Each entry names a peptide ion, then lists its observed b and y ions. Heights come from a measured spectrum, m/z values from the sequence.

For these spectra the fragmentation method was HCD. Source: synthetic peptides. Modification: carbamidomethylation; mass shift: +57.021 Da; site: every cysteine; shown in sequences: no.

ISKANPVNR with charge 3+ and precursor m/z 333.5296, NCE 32
<peaks>
670.3631/1.00 "y6"
485.2831/0.89 "y4"
599.3260/0.39 "y5"
289.1619/0.30 "y2"
175.1190/0.23 "y1"
388.2303/0.21 "y3"
243.1452/0.08 "y4 2+"
514.2984/0.07 "b5"
399.7327/0.06 "y7 2+"
443.2487/0.06 "y8 2+"
400.2554/0.04 "b4"
201.1234/0.01 "b2"
</peaks>

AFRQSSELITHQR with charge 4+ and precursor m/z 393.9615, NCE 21
<peaks>
501.2672/1.00 "y12 3+"
452.2444/0.78 "y11 3+"
541.2841/0.38 "y4"
384.2298/0.36 "y6 2+"
492.2671/0.34 "y8 2+"
448.7511/0.33 "y7 2+"
440.2365/0.24 "y3"
327.6877/0.16 "y5 2+"
535.7831/0.13 "y9 2+"
271.1457/0.11 "y4 2+"
654.3682/0.11 "y5"
303.1775/0.08 "y2"
503.2725/0.07 "b4"
252.1399/0.06 "b4 2+"
590.3045/0.06 "b5"
295.6559/0.05 "b5 2+"
375.2139/0.05 "b3"
219.1128/0.04 "b2"
220.6219/0.04 "y3 2+"
339.1719/0.03 "b6 2+"
677.3365/0.03 "b6"
806.3792/0.03 "b7"
175.1190/0.02 "y1"
328.5138/0.02 "y8 3+"
403.6932/0.02 "b7 2+"
460.2352/0.02 "b8 2+"
767.4523/0.02 "y6"
188.1106/0.01 "b3 2+"
256.4889/0.01 "y6 3+"
357.5245/0.01 "y9 3+"
919.4632/0.01 "b8"
</peaks>

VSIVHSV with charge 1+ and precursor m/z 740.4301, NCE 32
<peaks>
342.1772/1.00 "y3"
536.3191/0.37 "b5"
623.3511/0.23 "b6"
300.1918/0.19 "b3"
441.2456/0.17 "y4"
399.2602/0.10 "b4"
641.3617/0.10 "y6"
187.1077/0.07 "b2"
554.3297/0.05 "y5"
205.1183/0.03 "y2"
</peaks>

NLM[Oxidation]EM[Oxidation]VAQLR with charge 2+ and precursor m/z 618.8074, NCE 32
<peaks>
862.4451/1.00 "y7"
487.2987/0.99 "y4"
586.3671/0.71 "y5"
733.4025/0.63 "y6"
1009.4805/0.58 "y8"
416.2616/0.43 "y3"
175.1190/0.38 "y1"
228.1343/0.36 "b2"
375.1697/0.33 "b3"
288.2030/0.32 "y2"
505.2439/0.31 "y8 2+"
561.7859/0.27 "y9 2+"
1122.5646/0.11 "y9"
504.2122/0.08 "b4"
651.2477/0.07 "b5"
367.2049/0.05 "y6 2+"
431.7262/0.04 "y7 2+"
750.3161/0.04 "b6"
821.3532/0.01 "b7"
1062.4958/0.01 "b9"
</peaks>

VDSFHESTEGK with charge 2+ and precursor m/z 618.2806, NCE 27
<peaks>
511.2329/1.00 "y9 2+"
568.7463/0.62 "y10 2+"
204.1343/0.46 "y2"
787.3581/0.38 "y7"
650.2991/0.31 "y6"
394.1827/0.23 "y7 2+"
1032.4269/0.23 "b9"
215.1026/0.15 "b2"
302.1347/0.15 "b3"
467.7169/0.15 "y8 2+"
521.2566/0.15 "y5"
586.2620/0.15 "b5"
715.3046/0.15 "b6"
1021.4585/0.15 "y9"
934.4265/0.08 "y8"
1136.4855/0.08 "y10"
</peaks>

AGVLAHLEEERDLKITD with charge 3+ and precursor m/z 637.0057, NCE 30
<peaks>
749.3808/1.00 "y12 2+"
228.1343/0.61 "b3"
235.0925/0.61 "y2"
781.4203/0.50 "b14 2+"
784.8994/0.50 "y13 2+"
134.0448/0.43 "y1"
841.4414/0.36 "y14 2+"
495.2667/0.25 "y8 2+"
680.8514/0.21 "y11 2+"
341.2183/0.14 "b4"
549.3143/0.14 "b6"
717.3728/0.14 "b13 2+"
837.9623/0.14 "b15 2+"
660.8307/0.11 "b12 2+"
860.4836/0.11 "y7"
920.4836/0.11 "b9"
129.0659/0.07 "b2"
348.1765/0.07 "y3"
412.2554/0.07 "b5"
704.3825/0.07 "y6"
919.4863/0.07 "y16 2+"
1247.6113/0.07 "y10"
1360.6954/0.07 "y11"
559.7880/0.04 "y9 2+"
624.3093/0.04 "y10 2+"
</peaks>

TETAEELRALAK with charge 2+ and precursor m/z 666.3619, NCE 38
<peaks>
231.0975/1.00 "b2"
1101.6262/0.84 "y10"
1000.5786/0.59 "y9"
929.5414/0.56 "y8"
671.4563/0.40 "y6"
800.4988/0.39 "y7"
147.1128/0.33 "y1"
218.1499/0.29 "y2"
551.3168/0.20 "y10 2+"
332.1452/0.19 "b3"
558.3722/0.14 "y5"
402.2711/0.09 "y4"
500.7929/0.08 "y9 2+"
1114.5739/0.08 "b10"
1185.6110/0.08 "b11"
331.2340/0.05 "y3"
465.2744/0.05 "y8 2+"
403.1823/0.03 "b4"
532.2249/0.03 "b5"
615.8381/0.03 "y11 2+"
1230.6688/0.03 "y11"
465.7300/0.02 "b8 2+"
661.2675/0.02 "b6"
774.3516/0.02 "b7"
400.7531/0.01 "y7 2+"
</peaks>

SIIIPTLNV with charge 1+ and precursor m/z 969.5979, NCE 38
<peaks>
201.1234/1.00 "b2"
314.2074/0.48 "b3"
543.3137/0.19 "y5"
232.1292/0.18 "y2"
345.2133/0.07 "y3"
427.2915/0.03 "b4"
446.2609/0.02 "y4"
656.3978/0.01 "y6"
</peaks>

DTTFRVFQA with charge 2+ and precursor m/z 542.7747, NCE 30
<peaks>
868.4676/1.00 "y7"
867.4359/0.66 "b7"
217.0819/0.40 "b2"
767.4199/0.35 "y6"
720.3675/0.31 "b6"
218.1135/0.24 "y2"
621.2991/0.24 "b5"
620.3515/0.18 "y5"
995.4945/0.08 "b8"
365.1819/0.07 "y3"
434.2216/0.05 "b7 2+"
360.6874/0.03 "b6 2+"
498.2509/0.03 "b8 2+"
</peaks>

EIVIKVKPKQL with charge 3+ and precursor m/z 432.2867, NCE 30
<peaks>
526.8632/1.00 "y9 2+"
420.7869/0.96 "y7 2+"
477.3289/0.81 "y8 2+"
485.3082/0.74 "y4"
582.3792/0.38 "b10 2+"
840.5665/0.37 "y7"
712.4716/0.35 "y6"
243.1339/0.29 "b2"
132.1019/0.22 "y1"
613.4032/0.22 "y5"
518.3499/0.20 "b9 2+"
260.1605/0.19 "y2"
583.4052/0.13 "y10 2+"
243.1577/0.11 "y4 2+"
388.2554/0.08 "y3"
307.2052/0.03 "y5 2+"
342.2024/0.03 "b3"
953.6506/0.02 "y8"
</peaks>